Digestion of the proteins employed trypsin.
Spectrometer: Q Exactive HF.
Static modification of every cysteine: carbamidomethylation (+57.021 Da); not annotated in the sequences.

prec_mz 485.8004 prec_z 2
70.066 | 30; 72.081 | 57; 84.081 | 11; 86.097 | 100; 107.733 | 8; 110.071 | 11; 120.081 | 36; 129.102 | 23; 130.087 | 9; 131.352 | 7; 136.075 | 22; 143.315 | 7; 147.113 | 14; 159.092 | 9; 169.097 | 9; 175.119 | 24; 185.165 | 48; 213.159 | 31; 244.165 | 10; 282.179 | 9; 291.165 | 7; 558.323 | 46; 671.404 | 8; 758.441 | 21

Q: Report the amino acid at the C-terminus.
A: K, lysine.

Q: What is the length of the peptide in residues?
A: Its length is 10 residues.

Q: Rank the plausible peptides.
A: VLSLPAVGSK (very high, 99%)

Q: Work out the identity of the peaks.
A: immonium P at 70.066 | immonium V at 72.081 | immonium K-17 at 84.081 | immonium L/I at 86.097 | y1-18 at 129.102 | y1-17 at 130.087 | y1 at 147.113 | PA internal at 169.097 | a2 at 185.165 | b2 at 213.159 | b3-18 at 282.179 | y3 at 291.165 | y6 at 558.323 | y7 at 671.404 | y8 at 758.441

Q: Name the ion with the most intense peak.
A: What appears at m/z 86.097 is immonium L/I, namely the immonium ion of leucine or isoleucine.

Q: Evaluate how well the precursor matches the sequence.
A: The theoretical value, m/z 485.8002, yields a relative error of +0.4 ppm.

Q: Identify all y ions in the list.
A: y1, y3, y6, y7 and y8.